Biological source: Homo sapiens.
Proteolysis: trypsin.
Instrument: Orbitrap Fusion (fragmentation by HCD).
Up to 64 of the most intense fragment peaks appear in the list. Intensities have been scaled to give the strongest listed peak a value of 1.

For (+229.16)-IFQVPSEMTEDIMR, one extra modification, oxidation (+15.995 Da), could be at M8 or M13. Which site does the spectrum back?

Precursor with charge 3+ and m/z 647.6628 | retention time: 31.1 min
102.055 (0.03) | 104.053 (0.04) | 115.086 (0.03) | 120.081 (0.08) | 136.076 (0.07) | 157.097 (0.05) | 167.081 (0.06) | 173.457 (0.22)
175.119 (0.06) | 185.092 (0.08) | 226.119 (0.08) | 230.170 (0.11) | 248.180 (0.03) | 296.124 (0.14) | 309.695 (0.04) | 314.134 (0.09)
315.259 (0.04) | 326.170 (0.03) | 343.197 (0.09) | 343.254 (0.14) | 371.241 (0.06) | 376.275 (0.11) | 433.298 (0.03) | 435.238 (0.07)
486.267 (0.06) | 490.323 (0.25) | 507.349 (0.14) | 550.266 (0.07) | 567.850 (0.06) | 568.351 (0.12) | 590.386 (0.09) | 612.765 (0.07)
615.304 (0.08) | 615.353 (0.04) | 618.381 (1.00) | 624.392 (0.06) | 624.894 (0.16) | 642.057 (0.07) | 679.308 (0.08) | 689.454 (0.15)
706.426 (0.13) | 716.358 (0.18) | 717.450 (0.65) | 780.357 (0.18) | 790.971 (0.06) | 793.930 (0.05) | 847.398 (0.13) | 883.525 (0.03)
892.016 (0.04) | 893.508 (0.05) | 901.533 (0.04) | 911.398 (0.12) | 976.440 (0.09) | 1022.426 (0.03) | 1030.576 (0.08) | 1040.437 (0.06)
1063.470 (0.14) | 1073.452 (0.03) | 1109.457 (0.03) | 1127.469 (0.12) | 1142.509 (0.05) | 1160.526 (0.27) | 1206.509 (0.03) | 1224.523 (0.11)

It sits on M13: (+229.16)-IFQVPSEMTEDIM(+15.99)R. Placement on M13 fits y3 at 435.238, y5 at 679.308 and y6 at 780.357; placement on M8 does not.

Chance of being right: 99%
Peak annotations: y1 at 175.119 | y3 at 435.238 | y4 at 550.266 | y5 at 679.308 | y6 at 780.357 | y7 at 911.398 | y8 at 1040.437 | y9 at 1127.469 | y10 at 1224.523 | y10++ at 612.765 | b1 at 343.254 | b2 at 490.323 | b3 at 618.381 | b4 at 717.450 | b6 at 901.533 | b7 at 1030.576 | y3-CH4SO at 371.241 | y4-CH4SO at 486.267 | y6-CH4SO at 716.358 | y7-CH4SO at 847.398 | y8-CH4SO at 976.440 | y8-H2O at 1022.426 | y9-CH4SO at 1063.470 | y9-H2O at 1109.457 | y10-CH4SO at 1160.526 | y10-H2O at 1206.509 | b6-H2O at 883.525 | a1 at 315.259 | a3 at 590.386 | a4 at 689.454 | int. PS-CO at 157.097 | int. PS-H2O at 167.081 | int. PS at 185.092 | int. PSE-H2O at 296.124 | int. PSE at 314.134 | imm. E at 102.055 | imm. M at 104.053 | imm. F at 120.081 | cleaved tag at 230.170